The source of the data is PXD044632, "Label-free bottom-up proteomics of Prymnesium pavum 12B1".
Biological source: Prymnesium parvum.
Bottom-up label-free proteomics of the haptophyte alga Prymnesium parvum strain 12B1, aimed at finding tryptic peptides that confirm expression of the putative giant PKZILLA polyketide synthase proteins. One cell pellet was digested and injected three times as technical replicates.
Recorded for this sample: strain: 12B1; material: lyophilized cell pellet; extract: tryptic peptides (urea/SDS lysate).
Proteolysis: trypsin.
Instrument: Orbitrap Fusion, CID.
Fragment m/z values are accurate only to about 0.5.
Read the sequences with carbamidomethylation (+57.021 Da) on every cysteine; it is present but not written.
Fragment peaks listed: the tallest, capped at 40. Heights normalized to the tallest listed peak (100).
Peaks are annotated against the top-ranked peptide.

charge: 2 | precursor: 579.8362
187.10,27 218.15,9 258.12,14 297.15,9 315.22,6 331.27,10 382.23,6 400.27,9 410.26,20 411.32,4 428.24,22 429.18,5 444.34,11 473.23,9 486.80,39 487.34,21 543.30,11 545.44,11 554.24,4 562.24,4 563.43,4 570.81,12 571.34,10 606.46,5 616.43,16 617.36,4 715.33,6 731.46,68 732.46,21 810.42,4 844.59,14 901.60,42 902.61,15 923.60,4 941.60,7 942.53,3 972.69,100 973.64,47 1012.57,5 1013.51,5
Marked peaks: y2 +AK (218.15), y3 +L (331.27), y4 +I (444.34), y5 +T (545.44), y6 +A (616.43), y7 +D (731.46), y8 +L (844.59), y9 +G (901.60), y10 +A (972.69), y10^2 (486.80), b2 +SV (187.10), b3 +A (258.12), b4 +G (315.22), b5 +L (428.24), b6 +D (543.30), b8 +AT (715.33), b10 +IL (941.60), b11 +A (1012.57), b4-18 (297.15), b5-18 (410.26), b9-18 (810.42), b10-18 (923.60), a5 (400.27), parent-18^2 (570.81), b5-18+i (411.32), b5+i (429.18), y6+i (617.36), y7+i (732.46), y9+i (902.61), b10+i (942.53), y10+i (973.64)
Candidate peptides:
* SVAGLDATILAK: high, 99%
Chemical formula: C51H91N13O17; Precursor mass error: -6.7 ppm; Explained intensity: 90%; Taxon: Prymnesium parvum; Order not shown by the fragments: S1-V2